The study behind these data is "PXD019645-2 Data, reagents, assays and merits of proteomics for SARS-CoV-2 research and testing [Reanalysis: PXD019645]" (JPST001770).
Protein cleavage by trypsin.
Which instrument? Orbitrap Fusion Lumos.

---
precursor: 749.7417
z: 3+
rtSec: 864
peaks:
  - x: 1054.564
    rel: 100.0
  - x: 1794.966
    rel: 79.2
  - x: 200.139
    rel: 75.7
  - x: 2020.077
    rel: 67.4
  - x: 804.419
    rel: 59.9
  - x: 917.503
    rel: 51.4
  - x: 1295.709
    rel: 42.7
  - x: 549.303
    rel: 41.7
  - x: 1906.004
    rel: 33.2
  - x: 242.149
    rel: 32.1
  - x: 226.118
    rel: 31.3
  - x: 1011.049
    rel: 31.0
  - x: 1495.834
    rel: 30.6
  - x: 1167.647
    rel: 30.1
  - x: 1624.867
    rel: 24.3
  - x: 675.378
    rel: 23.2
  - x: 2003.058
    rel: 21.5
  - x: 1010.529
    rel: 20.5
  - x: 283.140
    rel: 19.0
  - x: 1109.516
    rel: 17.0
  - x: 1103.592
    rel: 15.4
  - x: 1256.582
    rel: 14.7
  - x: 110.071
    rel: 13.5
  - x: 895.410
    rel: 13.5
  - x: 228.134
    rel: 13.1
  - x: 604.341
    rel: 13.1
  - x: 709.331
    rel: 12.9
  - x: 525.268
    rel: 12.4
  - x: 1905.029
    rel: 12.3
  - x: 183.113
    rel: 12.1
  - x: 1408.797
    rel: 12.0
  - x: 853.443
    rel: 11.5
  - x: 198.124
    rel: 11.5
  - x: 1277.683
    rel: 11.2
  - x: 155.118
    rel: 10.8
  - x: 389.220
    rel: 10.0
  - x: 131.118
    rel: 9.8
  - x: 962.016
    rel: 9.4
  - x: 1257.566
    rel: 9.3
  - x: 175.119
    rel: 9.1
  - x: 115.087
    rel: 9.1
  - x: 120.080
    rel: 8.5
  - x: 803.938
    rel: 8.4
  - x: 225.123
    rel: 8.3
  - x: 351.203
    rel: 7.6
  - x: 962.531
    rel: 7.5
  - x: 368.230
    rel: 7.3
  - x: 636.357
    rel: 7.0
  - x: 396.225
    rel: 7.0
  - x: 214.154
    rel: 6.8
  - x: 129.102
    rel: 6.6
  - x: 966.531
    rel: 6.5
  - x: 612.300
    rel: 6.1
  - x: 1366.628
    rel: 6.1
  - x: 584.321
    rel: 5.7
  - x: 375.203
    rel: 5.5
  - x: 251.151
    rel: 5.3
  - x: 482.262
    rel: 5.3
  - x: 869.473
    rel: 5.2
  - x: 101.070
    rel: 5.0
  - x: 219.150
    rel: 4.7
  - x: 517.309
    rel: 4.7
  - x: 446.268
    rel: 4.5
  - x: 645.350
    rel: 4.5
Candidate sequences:
#1 NIPQGLESIQIHLEASAASLR, 0.99
Matched intensity: 73% | Bonds covered: 17 of 20 | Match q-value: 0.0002 | Precursor neutral mass: 2246.203 Da | Order not fixed by the main ion series: N1-I2, A18-L20
Assignments:
101.070  imm(Q)
110.071  imm(H)
175.119  y1
198.124  internal-PQ-CO
200.139  a2
214.154  internal-IQ-CO
226.118  internal-PQ
228.134  b2
242.149  internal-IQ
251.151  internal-IH
283.140  internal-PQG
396.225  internal-IPQG
446.268  y4
517.309  y5
525.268  internal-PQGLE
584.321  y11 2+
604.341  y6
612.300  internal-PQGLES
675.378  y7
803.938  y15-H2O 2+
804.419  y8
869.473  y16 2+
917.503  y9
962.016  y18 2+
1054.564  y10
1167.647  y11
1277.683  y12-H2O
1295.709  y12
1408.797  y13
1495.834  y14
1624.867  y15
1794.966  y17
1905.029  y18-H2O
1906.004  y18-NH3
2003.058  y19-NH3
2020.077  y19